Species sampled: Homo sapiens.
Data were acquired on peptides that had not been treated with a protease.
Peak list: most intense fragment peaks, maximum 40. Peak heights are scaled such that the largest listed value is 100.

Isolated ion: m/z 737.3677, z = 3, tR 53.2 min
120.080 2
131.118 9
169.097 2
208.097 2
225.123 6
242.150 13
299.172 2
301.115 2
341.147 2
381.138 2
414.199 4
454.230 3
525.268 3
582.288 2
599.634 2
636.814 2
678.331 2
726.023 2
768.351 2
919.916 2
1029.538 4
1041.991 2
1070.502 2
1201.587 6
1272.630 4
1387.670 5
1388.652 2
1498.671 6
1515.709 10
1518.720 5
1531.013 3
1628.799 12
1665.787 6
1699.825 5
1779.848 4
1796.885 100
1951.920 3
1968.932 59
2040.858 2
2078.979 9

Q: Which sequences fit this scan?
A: LQGDPALQDAGDSSRKEYFI
Reliability: near certain

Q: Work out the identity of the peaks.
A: 1029.538: y(8)+; 1201.587: y(10)+; 1272.630: y(11)+; 636.814: y(11)++; 1515.709: y(13)+; 1628.799: y(14)+; 1699.825: y(15)+; 1796.885: y(16)+; 1968.932: y(18)+; 242.150: b(2)+; 299.172: b(3)+; 414.199: b(4)+; 582.288: b(6)+; 2078.979: b(19)+; 1498.671: y(13)-NH3+; 1779.848: y(16)-NH3+; 1951.920: y(18)-NH3+; 225.123: b(2)-NH3+; 169.097: internal PA; 301.115: internal QGD; 341.147: internal GDPA; 525.268: internal PALQD; 120.080: imm. F

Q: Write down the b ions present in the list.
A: b2, b3, b4, b6 and b19.